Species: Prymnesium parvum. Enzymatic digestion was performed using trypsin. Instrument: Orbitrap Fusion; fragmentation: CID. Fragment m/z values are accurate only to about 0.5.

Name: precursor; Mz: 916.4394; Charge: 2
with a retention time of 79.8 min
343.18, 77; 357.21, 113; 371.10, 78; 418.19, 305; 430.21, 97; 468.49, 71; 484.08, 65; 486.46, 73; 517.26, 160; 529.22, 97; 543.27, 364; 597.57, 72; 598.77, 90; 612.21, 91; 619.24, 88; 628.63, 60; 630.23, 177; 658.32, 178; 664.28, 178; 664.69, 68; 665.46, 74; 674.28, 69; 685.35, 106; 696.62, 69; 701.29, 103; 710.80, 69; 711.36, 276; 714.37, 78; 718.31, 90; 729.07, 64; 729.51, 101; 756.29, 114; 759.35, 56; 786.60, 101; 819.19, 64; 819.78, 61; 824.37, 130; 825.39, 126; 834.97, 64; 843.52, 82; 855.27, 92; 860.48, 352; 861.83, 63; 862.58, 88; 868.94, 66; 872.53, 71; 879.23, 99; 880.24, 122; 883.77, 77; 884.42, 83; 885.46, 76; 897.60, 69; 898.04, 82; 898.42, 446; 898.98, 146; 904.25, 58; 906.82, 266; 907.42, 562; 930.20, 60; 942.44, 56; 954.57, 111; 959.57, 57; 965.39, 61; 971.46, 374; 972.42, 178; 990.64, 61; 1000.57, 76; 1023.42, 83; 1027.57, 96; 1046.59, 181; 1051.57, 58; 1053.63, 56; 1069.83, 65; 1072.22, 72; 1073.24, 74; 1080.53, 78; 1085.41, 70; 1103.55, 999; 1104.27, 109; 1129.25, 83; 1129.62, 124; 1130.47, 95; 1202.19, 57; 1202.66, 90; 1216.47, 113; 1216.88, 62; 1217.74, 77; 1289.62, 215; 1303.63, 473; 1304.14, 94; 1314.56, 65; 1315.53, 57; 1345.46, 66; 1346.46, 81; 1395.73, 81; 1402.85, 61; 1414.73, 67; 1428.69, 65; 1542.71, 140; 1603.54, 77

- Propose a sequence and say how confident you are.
    WGGEVTVGSVTTDGPVDR | 0.99

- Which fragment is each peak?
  {"430.21": "b4", "529.22": "b5", "543.27": "y5", "612.21": "b6-H2O", "630.23": "b6", "658.32": "y6", "701.29": "a7", "711.36": "b7-H2O", "759.35": "y7", "860.48": "y8", "907.42": "p-H2O 2+", "942.44": "y9-NH3", "959.57": "y9", "1046.59": "y10", "1103.55": "y11", "1202.66": "y12", "1289.62": "b13", "1303.63": "y13", "1402.85": "y14", "1542.71": "b16"}